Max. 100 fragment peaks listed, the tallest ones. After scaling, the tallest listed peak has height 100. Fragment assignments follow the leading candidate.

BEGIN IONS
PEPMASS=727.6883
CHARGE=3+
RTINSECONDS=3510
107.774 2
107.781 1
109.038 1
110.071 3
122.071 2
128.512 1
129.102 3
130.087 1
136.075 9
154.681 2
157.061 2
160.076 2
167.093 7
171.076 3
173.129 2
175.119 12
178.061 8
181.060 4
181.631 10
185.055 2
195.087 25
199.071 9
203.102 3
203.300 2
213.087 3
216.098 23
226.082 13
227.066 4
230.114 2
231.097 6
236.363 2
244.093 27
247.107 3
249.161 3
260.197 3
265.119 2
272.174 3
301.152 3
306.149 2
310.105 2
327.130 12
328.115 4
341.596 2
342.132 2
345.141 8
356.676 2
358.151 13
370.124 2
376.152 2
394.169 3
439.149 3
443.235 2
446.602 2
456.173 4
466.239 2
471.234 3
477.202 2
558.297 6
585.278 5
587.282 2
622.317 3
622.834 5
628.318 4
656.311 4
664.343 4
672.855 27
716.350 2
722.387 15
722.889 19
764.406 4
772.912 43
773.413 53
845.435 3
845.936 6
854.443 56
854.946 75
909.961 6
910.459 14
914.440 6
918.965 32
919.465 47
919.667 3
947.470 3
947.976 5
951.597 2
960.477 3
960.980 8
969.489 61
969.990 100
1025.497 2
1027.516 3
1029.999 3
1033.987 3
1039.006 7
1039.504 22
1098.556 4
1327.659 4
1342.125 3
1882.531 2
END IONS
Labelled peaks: 175.119 = y1 | 466.239 = y8^2+ | 558.297 = y10^2+ | 672.855 = y12^2+ | 722.387 = y13^2+ | 772.912 = y14^2+ | 854.443 = y15^2+ | 918.965 = y16^2+ | 969.489 = y17^2+ | 244.093 = b2 | 345.141 = b3 | 628.318 = y5-NH3 | 914.440 = y8-NH3 | 1098.556 = y10-NH3 | 664.343 = y12-NH3^2+ | 764.406 = y14-NH3^2+ | 845.435 = y15-H2O^2+ | 845.936 = y15-NH3^2+ | 909.961 = y16-H2O^2+ | 910.459 = y16-NH3^2+ | 960.477 = y17-H2O^2+ | 960.980 = y17-NH3^2+ | 1025.497 = y18-NH3^2+ | 226.082 = b2-H2O | 227.066 = b2-NH3 | 327.130 = b3-H2O | 328.115 = b3-NH3 | 456.173 = b4-H2O | 216.098 = a2 | 203.102 = int(ET-CO) | 213.087 = int(ET-H2O) | 230.114 = int(TQ) | 231.097 = int(ET) | 247.107 = int(YT-H2O) | 265.119 = int(YT) | 301.152 = int(TQA) | 471.234 = int(EANR) | 136.075 = Imm-Y | 722.889 = y13^2+ 13C | 773.413 = y14^2+ 13C | 854.946 = y15^2+ 13C | 919.465 = y16^2+ 13C | 969.990 = y17^2+ 13C
Ranked matches:
  NETEYTVTQAISAQEANRR 0.99
Elemental formula: C89H145N29O35
Mass error: -1.2 ppm
Matched intensity: 77%
Order not shown by the fragments: N1-E2, T8-Q9, A10-I11, S12-R18

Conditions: Organism(s): Arabidopsis thaliana. Experimental condition: genotype: DCS3 overexpression (HA tag); treatment: immunoprecipitation bait DCS3 (HA tag). The enzyme used for digestion was trypsin. The peptide ions were fragmented by HCD; the mass spectrometer was Orbitrap Fusion.